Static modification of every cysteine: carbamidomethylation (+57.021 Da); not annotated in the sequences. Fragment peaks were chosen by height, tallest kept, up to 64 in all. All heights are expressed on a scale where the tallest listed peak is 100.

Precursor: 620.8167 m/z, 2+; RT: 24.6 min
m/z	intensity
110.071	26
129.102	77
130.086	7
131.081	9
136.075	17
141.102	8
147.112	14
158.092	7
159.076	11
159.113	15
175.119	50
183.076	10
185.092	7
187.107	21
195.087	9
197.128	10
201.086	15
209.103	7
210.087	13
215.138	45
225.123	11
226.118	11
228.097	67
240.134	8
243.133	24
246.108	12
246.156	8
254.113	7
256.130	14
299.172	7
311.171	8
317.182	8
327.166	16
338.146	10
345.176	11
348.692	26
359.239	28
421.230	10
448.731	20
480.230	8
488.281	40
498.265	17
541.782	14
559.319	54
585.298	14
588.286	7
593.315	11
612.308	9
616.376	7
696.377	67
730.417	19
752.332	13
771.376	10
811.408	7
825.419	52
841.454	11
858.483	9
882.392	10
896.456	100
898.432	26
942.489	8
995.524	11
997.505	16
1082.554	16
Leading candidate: ASSVAEHAEIAR
Match probability: 99%
Close rivals: none close
Modifications: none
Cleavages seen: 11 of 11
Measured neutral mass: 1239.619 Da
Order not fixed by the main ion series: none
Fragment matches:
- imm(H), 110.07
- a2, 131.08
- y1-NH3, 158.09
- b2, 159.08
- int(SV-CO), 159.11
- y1, 175.12
- int(AE-H2O), 183.08
- int(SV), 187.11
- int(AE), 201.09
- int(HA), 209.10
- int(EI-CO), 215.14
- int(EI-H2O), 225.12
- b3-H2O, 228.10
- int(EI), 243.13
- b3, 246.11
- y2, 246.16
- a4, 317.18
- b4-H2O, 327.17
- int(AEH), 338.15
- b4, 345.18
- y6++, 348.69
- y3, 359.24
- y8++, 448.73
- y4, 488.28
- y9++, 498.27
- y10++, 541.78
- y5, 559.32
- y11++, 585.30
- p-NH3++, 612.31
- y6, 696.38
- y7, 825.42
- b9, 882.39
- y8, 896.46
- y9, 995.52
- y10, 1082.55

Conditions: In terms of species, the sample is from Homo sapiens. Fragmentation used: HCD.